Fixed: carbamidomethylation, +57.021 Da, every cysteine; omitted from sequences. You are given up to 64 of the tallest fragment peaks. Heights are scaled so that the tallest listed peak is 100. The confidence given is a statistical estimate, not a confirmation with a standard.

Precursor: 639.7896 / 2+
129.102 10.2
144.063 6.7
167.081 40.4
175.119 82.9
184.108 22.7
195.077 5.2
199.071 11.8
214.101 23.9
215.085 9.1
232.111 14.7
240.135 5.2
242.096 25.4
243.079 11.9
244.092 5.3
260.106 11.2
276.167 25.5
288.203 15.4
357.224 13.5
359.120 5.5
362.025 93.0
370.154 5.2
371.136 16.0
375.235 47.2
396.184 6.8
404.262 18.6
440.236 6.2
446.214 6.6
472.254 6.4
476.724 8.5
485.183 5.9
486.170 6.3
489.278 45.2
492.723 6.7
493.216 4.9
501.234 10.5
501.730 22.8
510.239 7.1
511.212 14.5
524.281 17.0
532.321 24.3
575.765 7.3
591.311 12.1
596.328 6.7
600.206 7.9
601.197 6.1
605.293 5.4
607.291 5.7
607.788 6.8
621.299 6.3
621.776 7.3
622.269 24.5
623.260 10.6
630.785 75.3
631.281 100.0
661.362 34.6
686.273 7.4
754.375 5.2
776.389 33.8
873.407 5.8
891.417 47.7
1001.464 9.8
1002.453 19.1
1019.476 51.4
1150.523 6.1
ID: QMQDDEQKTR
ID confidence: 0.99
Also possible: none close
Modified residues: none
Precursor mass error: -1.8 ppm
Explained intensity: 58%
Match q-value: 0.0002
From protein: Paralemmin-1 (PALM, O75781)
Species: Homo sapiens
Residues the ladder does not order: none
Fragment assignments:
* 631.28 = p-NH3^2
* 175.12 = y1
* 630.79 = p-H2O^2
* 1019.48 = y8
* 891.42 = y7
* 661.36 = y5
* 776.39 = y6
* 276.17 = y2
* 242.10 = b2-H2O
* 532.32 = y4
* 501.73 = y8-NH3^2
* 1002.45 = y8-NH3
* 404.26 = y3
* 371.14 = b3-NH3
* 232.11 = a2
* 243.08 = b2-NH3
* 260.11 = b2
* 501.23 = y8-H2O^2
* 1001.46 = y8-H2O
* 600.21 = b5-H2O
* 575.77 = y9^2
* 510.24 = y8^2
* 446.21 = y7^2
* 486.17 = b4-NH3
* 1150.52 = y9
* 601.20 = b5-NH3
* 485.18 = b4-H2O
* 873.41 = y7-H2O
* 359.12 = internal QDD
* 244.09 = internal QD
* 370.15 = b3-H2O

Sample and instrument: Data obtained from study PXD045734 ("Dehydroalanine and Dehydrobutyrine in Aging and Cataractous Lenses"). Origin (species): Homo sapiens. The sample: material: lens fiber cells; extract: urea-insoluble fraction. Digestion of the proteins employed trypsin. Instrument: Q Exactive, HCD.